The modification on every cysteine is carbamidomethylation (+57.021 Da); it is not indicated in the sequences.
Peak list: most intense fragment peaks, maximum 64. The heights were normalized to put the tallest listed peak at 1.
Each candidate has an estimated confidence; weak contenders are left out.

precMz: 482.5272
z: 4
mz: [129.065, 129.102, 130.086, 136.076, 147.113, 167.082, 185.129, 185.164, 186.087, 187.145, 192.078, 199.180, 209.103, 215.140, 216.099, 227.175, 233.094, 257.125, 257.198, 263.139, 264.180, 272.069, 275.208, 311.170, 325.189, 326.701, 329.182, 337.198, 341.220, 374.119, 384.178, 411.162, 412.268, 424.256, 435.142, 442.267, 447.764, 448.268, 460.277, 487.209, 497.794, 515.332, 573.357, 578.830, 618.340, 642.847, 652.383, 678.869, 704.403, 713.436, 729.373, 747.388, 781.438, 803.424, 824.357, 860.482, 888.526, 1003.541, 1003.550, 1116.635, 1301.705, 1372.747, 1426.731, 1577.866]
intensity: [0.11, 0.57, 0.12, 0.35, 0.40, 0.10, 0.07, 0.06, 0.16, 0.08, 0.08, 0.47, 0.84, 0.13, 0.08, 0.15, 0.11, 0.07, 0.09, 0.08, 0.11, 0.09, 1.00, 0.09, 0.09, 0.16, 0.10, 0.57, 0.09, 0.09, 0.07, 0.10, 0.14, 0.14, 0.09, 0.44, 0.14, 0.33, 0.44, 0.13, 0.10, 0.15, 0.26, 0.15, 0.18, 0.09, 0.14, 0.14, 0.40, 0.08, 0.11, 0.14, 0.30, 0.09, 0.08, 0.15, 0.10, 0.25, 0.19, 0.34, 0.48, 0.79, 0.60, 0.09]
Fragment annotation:
147.113	y(1) +K
275.208	y(2) +K
888.526	y(7)
1003.541	y(8) +D
1116.635	y(9) +I
1301.705	y(11) +NA
1372.747	y(12) +A
227.175	b(2) +IL
341.220	b(3) +N
442.267	b(4) +T
129.102	y(1)-H2O
130.086	y(1)-NH3
257.198	y(2)-H2O
642.847	y(11)-NH3²⁺
424.256	b(4)-H2O
199.180	a(2)
257.125	int ANA
311.170	int LNT-H2O
329.182	int LNT
Sequences that fit:
- ILNTIANAIDNKEELKK - confident, 99%
Calculated mass: 1926.0786 Da | Precursor mass error: +0.6 ppm | Bond coverage: 10 of 16 | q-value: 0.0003 | Organism: Trichoplusia ni | Residues the ladder does not order: N7-A8, N11-L15

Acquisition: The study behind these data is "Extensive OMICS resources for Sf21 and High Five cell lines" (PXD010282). Organisms in this study: Spodoptera frugiperda and Trichoplusia ni. Conditions of this sample: strain: High Five; material: cells; extract: tryptic peptides, high pH reversed-phase prefractionated; method: MaxQuant Andromeda peak list, HCD FTMS. The digesting enzyme was trypsin. The peak lists were processed by MaxQuant, which moves fragments of known charge to their 1+ m/z.